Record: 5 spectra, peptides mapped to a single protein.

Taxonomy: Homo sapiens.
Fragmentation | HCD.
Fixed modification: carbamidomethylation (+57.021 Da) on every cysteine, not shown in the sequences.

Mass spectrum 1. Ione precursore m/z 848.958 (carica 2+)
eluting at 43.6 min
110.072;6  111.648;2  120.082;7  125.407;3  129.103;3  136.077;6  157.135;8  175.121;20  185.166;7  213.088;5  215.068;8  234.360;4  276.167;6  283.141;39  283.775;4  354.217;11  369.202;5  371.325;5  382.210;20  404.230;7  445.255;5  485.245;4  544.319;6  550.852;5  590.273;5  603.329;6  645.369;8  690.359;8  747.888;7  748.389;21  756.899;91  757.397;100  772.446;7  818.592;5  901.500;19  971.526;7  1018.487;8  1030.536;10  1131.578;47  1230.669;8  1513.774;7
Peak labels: 175.12 y1 +R, 276.17 y2 +T, 404.23 y3 +Q, 645.37 y5 +QL, 901.50 y7 +QQ, 1030.54 y8 +E, 1131.58 y9 +T, 1230.67 y10 +V, 756.90 y13^2 +PGQ, 747.89 y13-18^2, 748.39 y13-17^2, 157.14 a2, 283.14 internal-PGQ, 382.21 internal-PGQV, 757.40 y13^2 M+1
Match: AIPGQVTEQQQLQTR
Conf.: confident
Alternatives: -

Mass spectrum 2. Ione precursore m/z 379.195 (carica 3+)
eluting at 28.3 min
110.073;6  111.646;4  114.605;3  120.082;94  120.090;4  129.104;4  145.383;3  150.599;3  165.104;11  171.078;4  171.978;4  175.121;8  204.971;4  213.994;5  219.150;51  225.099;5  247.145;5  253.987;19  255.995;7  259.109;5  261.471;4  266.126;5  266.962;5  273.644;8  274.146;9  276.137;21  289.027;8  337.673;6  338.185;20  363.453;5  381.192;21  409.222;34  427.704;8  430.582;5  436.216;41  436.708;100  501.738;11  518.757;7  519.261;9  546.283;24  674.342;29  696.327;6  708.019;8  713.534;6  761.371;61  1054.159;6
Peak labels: 175.12 y1 +R, 338.19 y2 +Y, 409.22 y3 +A, 546.28 y4 +H, 273.64 y4^2, 674.34 y6 +GA, 337.67 y6^2, 761.37 y7 +S, 381.19 y7^2, 518.76 y9^2 +FQ, 247.15 b2 +VF, 519.26 b5 +QSG, 436.22 y8-18^2, 436.71 y8-17^2, 219.15 a2, 266.13 internal-GAH, 276.14 internal-FQ, 110.07 imm. H, 120.08 imm. F
Match: VFQSGAHAYR
Conf.: confident
Alternatives: -

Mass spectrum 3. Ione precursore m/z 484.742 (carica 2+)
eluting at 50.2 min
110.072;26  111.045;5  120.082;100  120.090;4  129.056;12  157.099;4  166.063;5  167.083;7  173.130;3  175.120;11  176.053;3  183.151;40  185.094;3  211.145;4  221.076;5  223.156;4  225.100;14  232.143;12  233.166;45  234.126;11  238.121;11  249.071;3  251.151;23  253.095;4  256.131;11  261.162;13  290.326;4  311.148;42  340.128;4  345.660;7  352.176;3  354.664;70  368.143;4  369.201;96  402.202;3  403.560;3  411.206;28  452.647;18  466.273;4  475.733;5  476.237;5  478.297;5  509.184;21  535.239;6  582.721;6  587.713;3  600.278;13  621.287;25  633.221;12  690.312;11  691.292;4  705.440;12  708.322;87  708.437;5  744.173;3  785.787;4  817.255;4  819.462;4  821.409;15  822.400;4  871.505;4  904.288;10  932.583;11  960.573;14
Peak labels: 175.12 y1 +R, 232.14 y2 +G, 369.20 y3 +H, 621.29 y5 +HD, 311.15 y5^2, 708.32 y6 +S, 354.66 y6^2, 821.41 y7 +L, 411.21 y7^2, 261.16 b2 +FL, 600.28 b5 +SHD, 352.18 y3-17, 690.31 y6-18, 691.29 y6-17, 345.66 y6-18^2, 402.20 y7-18^2, 234.13 b4-18^2, 233.17 a2, 475.73 precursor-18^2, 225.10 internal-SH, 253.10 internal-HD, 340.13 internal-SHD, 110.07 imm. H, 120.08 imm. F, 476.24 precursor-18^2 M+1
Match: FLSHDHGR
Conf.: confident
Alternatives: -

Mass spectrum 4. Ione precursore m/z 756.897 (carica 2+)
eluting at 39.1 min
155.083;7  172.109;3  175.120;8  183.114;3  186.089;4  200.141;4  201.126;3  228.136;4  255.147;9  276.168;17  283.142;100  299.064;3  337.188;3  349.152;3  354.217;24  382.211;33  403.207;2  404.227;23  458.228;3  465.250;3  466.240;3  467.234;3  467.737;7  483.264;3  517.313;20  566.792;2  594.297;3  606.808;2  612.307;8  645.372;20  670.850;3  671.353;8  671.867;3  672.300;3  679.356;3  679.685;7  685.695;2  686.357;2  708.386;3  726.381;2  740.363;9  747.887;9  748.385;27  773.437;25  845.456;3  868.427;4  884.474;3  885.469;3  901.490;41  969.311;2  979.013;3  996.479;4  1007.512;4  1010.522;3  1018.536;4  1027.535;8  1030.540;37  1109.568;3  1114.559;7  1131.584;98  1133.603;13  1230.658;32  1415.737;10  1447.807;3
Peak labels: 175.12 y1 +R, 276.17 y2 +T, 404.23 y3 +Q, 517.31 y4 +L, 645.37 y5 +Q, 773.44 y6 +Q, 901.49 y7 +Q, 1030.54 y8 +E, 1131.58 y9 +T, 1230.66 y10 +V, 1415.74 y12 +GQ, 155.08 b2 +PG, 283.14 b3 +Q, 382.21 b4 +V, 483.26 b5 +T, 612.31 b6 +E, 740.36 b7 +Q, 868.43 b8 +Q, 996.48 b9 +Q, 1109.57 b10 +L, 884.47 y7-17, 1114.56 y9-17, 670.85 y11-18^2, 671.35 y11-17^2, 465.25 b5-18, 594.30 b6-18, 255.15 a3, 354.22 a4, 747.89 precursor-18^2, 748.39 precursor-17^2, 183.11 internal-VT-18, 186.09 internal-GQ, 200.14 internal-QV-28, 201.13 internal-VT, 228.14 internal-QV, 458.23 internal-QVTE
Match: PGQVTEQQQLQTR
Conf.: confident
Alternatives: -

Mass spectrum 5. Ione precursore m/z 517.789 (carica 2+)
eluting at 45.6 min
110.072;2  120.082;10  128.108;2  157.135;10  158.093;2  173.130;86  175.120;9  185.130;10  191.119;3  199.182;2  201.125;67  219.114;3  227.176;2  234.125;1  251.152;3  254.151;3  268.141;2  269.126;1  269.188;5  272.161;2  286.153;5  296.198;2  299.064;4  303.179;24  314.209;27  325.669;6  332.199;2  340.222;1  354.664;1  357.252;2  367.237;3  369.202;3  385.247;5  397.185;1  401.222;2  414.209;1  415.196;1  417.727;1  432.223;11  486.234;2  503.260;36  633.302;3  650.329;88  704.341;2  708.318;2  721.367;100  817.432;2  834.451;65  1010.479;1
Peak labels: 175.12 y1 +R, 303.18 y2 +Q, 432.22 y3 +E, 503.26 y4 +A, 650.33 y5 +F, 325.67 y5^2, 721.37 y6 +A, 834.45 y7 +L, 417.73 y7^2, 201.13 b2 +SL, 314.21 b3 +L, 385.25 b4 +A, 158.09 y1-17, 286.15 y2-17, 414.21 y3-18, 415.20 y3-17, 486.23 y4-17, 633.30 y5-17, 704.34 y6-17, 817.43 y7-17, 296.20 b3-18, 367.24 b4-18, 173.13 a2, 357.25 a4, 157.14 internal-LA-28, 185.13 internal-LA, 191.12 internal-AF-28, 199.18 internal-LL-28, 219.11 internal-AF, 227.18 internal-LL, 332.20 internal-LAF, 120.08 imm. F
Match: SLLAFAEQR
Conf.: confident
Alternatives: -

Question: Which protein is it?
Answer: Sialidase-2 (NEU2, Q9Y3R4).

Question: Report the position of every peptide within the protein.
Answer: VFQSGAHAYR (12-21), SLLAFAEQR (33-41), AIPGQVTEQQQLQTR (104-118), PGQVTEQQQLQTR (106-118), FLSHDHGR (197-204).

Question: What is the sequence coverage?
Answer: The sequence coverage is 42 of 380 residues, equal to 11%.